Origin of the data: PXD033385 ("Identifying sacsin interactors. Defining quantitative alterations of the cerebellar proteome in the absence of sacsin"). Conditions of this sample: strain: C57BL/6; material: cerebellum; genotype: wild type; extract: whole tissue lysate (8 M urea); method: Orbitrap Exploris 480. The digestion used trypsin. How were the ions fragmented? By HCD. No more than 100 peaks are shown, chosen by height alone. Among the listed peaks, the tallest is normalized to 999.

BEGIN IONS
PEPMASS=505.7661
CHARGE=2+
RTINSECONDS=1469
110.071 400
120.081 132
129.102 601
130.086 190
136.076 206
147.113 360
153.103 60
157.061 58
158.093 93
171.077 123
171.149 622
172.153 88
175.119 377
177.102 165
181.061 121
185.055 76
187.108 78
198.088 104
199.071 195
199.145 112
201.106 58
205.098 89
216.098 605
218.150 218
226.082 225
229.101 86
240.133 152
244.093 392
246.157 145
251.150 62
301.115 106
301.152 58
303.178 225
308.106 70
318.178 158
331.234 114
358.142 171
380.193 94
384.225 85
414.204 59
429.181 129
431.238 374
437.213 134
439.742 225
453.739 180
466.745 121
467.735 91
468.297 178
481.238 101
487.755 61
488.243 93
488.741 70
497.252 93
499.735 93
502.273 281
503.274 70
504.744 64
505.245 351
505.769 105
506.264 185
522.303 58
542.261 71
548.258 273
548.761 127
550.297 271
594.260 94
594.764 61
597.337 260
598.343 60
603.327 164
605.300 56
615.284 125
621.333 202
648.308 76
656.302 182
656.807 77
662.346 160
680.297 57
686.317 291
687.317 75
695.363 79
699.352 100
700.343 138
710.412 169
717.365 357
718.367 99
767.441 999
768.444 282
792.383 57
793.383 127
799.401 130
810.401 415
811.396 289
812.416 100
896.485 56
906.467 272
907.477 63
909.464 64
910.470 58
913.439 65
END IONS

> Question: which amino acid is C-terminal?
It is lysine (K).

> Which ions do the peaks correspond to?
y7 767.441, a2 216.098, y1-H2O 129.102, H immonium 110.071, b2 244.093, y1 147.113, y7 M+1 768.444, y5 597.337, y8-H2O^2+ 439.742, b2-H2O 226.082, y2 218.150, y1-NH3 130.086, y4 468.297, int(GLEH) 437.213, b7 793.383, y3 331.234, b3 301.115, p^2+ 505.769, int(LEH) 380.193, p-NH3^2+ 497.252, y7^2+ 384.225, y5 M+1 598.343, b6 680.297, y8 896.485

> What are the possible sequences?
NEGLEHLAK 99%